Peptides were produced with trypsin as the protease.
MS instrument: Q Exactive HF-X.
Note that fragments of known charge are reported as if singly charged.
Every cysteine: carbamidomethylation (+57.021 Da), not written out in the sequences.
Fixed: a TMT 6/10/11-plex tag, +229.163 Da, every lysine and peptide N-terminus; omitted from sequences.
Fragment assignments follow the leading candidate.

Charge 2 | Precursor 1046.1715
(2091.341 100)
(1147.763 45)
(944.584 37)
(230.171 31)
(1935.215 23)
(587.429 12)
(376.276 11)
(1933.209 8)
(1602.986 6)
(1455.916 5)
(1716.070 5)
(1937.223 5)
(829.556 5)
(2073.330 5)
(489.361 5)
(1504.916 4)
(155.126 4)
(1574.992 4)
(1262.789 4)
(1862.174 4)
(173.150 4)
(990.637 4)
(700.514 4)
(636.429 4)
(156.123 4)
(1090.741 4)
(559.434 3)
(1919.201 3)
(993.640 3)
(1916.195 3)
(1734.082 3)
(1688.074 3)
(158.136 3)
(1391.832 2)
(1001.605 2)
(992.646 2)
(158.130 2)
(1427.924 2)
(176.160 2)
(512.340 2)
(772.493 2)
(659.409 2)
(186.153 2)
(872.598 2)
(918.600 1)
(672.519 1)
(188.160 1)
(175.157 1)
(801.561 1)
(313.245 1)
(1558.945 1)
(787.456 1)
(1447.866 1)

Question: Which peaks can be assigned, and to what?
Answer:
- 230.171: cleaved tag
- 376.276: y1
- 489.361: y2
- 512.340: int. GPK
- 559.434: a1
- 587.429: b1
- 636.429: y3
- 659.409: int. GPKF
- 672.519: a2
- 700.514: b2
- 801.561: a3
- 829.556: b3
- 944.584: b4
- 1001.605: b5
- 1090.741: y5
- 1147.763: y6
- 1262.789: y7
- 1391.832: y8
- 1427.924: a7
- 1455.916: b7
- 1504.916: y9
- 1574.992: a8
- 1602.986: b8
- 1688.074: a9
- 1716.070: b9
- 2091.341: precursor

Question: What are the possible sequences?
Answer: KLEDGPKFLK - 99%

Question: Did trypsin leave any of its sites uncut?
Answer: 2; cleavage was missed after K1 and K7.

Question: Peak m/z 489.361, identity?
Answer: The ion observed at m/z 489.361 is y2. It represents the last 2 residues (LK), charge 1+.

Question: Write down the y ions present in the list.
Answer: y1, y2, y3, y5, y6, y7, y8 and y9.

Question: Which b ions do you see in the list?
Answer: b1, b2, b3, b4, b5, b7, b8 and b9.